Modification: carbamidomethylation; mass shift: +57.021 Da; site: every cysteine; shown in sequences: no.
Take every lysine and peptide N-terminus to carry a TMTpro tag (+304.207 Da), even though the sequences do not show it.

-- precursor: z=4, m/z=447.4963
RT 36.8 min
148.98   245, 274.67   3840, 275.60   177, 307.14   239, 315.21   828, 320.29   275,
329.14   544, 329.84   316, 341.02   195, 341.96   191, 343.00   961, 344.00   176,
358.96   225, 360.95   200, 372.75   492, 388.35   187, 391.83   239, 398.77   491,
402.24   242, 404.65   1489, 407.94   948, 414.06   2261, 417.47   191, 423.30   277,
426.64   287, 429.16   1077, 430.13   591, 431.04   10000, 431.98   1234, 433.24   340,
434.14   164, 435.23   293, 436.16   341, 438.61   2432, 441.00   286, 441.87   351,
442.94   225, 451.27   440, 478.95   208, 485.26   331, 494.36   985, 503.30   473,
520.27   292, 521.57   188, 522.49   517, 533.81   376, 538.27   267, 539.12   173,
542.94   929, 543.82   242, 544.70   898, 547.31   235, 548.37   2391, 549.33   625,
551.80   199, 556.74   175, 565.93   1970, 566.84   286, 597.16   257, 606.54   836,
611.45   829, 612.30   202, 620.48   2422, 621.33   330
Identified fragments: 451.27 [y1 +K], 548.37 [y2 +P], 274.67 [y2^2], 565.93 [y8^2], 520.27 [b2 +QS], 620.48 [b9^2], 414.06 [b9^3], 494.36 [b7-18^2], 542.94 [b8-18^2], 611.45 [b9-18^2], 549.33 [y2 isotope]
Call: QSHSSSSPHPK [99%]
PTMs: only the fixed ones
Molecular formula: C64[13C]14H125N19[15N]4O24
Precursor error: -3.2 ppm
Cleavages seen: 4 of 10
Taxon: Homo sapiens
Observed mass: 1785.956 Da

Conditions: The sample under study is from Homo sapiens. The sample: strain: HEK293A; material: cells; extract: streptavidin pulldown of biotinylated proteins; multiplexed conditions: Galphaq(Q209L)-TurboID, Galphaq(wild type)-TurboID, TurboID-CaaX control. Protease used: trypsin. Fragmentation was carried out by CID, with Orbitrap Fusion as the instrument. MS2 resolution: low (0.5 m/z tolerance).